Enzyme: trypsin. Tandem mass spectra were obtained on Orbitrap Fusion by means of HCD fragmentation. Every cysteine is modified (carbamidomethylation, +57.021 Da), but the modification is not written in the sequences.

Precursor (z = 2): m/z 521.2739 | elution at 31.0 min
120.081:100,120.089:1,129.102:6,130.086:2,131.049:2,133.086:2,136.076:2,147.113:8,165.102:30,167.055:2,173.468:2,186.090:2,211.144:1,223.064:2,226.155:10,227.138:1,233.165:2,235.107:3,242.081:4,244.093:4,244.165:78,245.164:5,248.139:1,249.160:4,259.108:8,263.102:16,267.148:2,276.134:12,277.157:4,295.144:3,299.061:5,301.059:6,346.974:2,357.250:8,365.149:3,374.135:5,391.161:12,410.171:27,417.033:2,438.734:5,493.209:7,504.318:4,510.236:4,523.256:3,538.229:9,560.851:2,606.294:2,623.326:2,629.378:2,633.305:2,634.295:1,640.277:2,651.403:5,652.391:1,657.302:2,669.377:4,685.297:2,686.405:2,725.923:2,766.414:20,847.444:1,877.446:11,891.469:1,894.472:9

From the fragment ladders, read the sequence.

The precursor, m/z 521.2739 with charge state 2+, has neutral mass 1040.533 Da.

y-ion series, C-terminus onward, starting at 19.018 (water plus a proton):
y1 147.113: +128.095 = K
y2 244.165: +97.052 = P
y3 357.250: +113.085 = L/I
y4 504.318: +147.068 = F
y6 766.414: +262.096 = a gap (could be D + F, or M + M, in either order)
y7 894.472: +128.058 = Q
Step from the last y ion to MH+: 147.07 = F

The b ladder begins at 1.007 (a proton) and is read from the N-terminus:
b2 276.134: +275.127 = a gap (could be F + Q, or K + M(+15.99), in either order)
b3 391.161: +115.027 = D
b4 538.229: +147.068 = F
b5 685.297: +147.068 = F
Final b -> MH+ less water: 338.23 = an unresolved gap

The matched peptide is FQDFFIPK, calculated mass 1040.533 Da. Telling L from I takes more than these masses.

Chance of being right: 0.99
Ion assignments:
120.081	immonium F
129.102	y1-H2O
130.086	y1-NH3
147.113	y1
211.144	int. IP
226.155	y2-H2O
227.138	y2-NH3
235.107	int. DF-CO
244.093	int. QD
244.165	y2
248.139	a2
259.108	b2-NH3
263.102	int. DF
267.148	int. FF-CO
276.134	b2
295.144	int. FF
357.250	y3
374.135	b3-NH3
391.161	b3
410.171	int. DFF
438.734	y7-H2O^2
504.318	y4
510.236	a4
523.256	int. DFFI
538.229	b4
657.302	a5
685.297	b5
766.414	y6
877.446	y7-NH3
894.472	y7